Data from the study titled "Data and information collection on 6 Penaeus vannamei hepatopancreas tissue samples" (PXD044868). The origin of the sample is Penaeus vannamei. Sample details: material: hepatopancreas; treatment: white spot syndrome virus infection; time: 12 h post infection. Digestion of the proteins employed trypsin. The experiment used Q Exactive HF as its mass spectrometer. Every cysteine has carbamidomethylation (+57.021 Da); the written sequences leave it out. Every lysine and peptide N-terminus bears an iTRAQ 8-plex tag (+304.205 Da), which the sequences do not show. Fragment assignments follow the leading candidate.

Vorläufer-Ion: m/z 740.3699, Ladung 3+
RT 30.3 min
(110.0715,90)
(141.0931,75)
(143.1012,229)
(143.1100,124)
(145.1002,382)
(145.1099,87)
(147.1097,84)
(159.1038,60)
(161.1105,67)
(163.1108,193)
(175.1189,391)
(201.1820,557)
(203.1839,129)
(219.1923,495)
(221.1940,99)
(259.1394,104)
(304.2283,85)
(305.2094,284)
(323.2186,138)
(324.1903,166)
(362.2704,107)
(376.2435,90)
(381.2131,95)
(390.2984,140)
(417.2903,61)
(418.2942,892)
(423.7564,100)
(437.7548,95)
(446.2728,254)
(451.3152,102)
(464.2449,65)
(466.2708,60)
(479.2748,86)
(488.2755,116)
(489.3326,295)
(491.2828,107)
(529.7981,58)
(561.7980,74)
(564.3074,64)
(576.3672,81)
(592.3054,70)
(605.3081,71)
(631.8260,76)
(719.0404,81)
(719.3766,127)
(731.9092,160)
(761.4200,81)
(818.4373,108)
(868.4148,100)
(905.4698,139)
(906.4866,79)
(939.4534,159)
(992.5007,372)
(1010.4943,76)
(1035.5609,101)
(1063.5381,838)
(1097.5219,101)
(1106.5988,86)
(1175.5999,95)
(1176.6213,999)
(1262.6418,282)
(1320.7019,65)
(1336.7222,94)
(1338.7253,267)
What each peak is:
ion	m/z
y(1)	175.12
y(4)	464.24
y(5)	592.31
y(7)	868.41
y(8)	939.45
y(9)	1010.49
y(10)	1097.52
b(3)++	324.19
b(4)	761.42
b(4)++	381.21
b(5)++	437.75
b(6)++	488.28
b(7)++	561.80
b(8)++	605.31
b(6)-H2O++	479.27
b(9)-H2O	1262.64
b(9)-H2O++	631.83
parent-CH4SO+++	719.04
parent-CH4SO+++ isotope	719.38
Putative IDs:
#1 RADNLTM[Oxidation]SAAEFQTTSR (prob. 99%)
Modified residues: oxidation on M7; Precursor error: -3.4 ppm